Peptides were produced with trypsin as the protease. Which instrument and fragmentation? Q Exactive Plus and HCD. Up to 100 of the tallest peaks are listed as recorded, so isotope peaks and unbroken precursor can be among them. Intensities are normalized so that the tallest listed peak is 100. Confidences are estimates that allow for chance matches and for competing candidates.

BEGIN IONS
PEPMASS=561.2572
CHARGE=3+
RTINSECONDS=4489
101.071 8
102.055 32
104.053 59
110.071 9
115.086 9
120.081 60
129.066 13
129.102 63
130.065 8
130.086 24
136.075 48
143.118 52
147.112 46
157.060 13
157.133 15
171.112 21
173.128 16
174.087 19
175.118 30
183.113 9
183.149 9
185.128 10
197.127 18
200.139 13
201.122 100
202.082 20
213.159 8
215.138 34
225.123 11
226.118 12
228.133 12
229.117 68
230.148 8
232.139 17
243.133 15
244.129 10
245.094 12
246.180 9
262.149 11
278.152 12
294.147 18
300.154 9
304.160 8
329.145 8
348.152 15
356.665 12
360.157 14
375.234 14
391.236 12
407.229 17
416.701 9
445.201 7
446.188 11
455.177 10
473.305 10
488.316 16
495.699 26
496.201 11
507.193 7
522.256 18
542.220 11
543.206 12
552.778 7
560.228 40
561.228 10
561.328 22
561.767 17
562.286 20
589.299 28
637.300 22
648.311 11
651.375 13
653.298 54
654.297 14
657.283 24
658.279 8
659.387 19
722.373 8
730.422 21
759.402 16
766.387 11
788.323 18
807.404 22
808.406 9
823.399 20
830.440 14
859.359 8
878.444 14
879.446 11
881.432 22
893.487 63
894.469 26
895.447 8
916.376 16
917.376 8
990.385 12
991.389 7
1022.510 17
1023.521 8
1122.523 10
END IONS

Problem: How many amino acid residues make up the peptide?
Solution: The peptide is 15 residues long.

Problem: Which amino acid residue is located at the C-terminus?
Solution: K, lysine.

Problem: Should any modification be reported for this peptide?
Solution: Yes, it bears oxidation on M14.

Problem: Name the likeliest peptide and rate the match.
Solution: NSDKDPMAGIMDLM(ox)K (prob. 85%); alternatively NSDKDPMAGIM(ox)DLMK (prob. 15%)
The site of the modification is ambiguous.

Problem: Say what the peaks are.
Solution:
104.05	imm(M)
129.10	y1-H2O
130.09	y1-NH3
147.11	y1
174.09	a2
202.08	b2
230.15	y2-CH4SO
294.15	y2
329.15	b6 2+
360.16	internal IMD
407.23	y3
445.20	b4
446.19	internal SDKD
507.19	internal MDLM(ox)
522.26	y4
542.22	b5-H2O
543.21	b5-NH3
589.30	y5-CH4SO
653.30	y5
654.30	y5 iso1
657.28	b6
759.40	y7-CH4SO
766.39	y6
788.32	b7
823.40	y7
830.44	y8-CH4SO
859.36	b8
916.38	b9
917.38	b9 iso1
1122.52	y10

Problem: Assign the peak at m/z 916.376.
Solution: The identity of the m/z 916.376 peak is b9: the first 9 residues (NSDKDPMAG), charge 1+.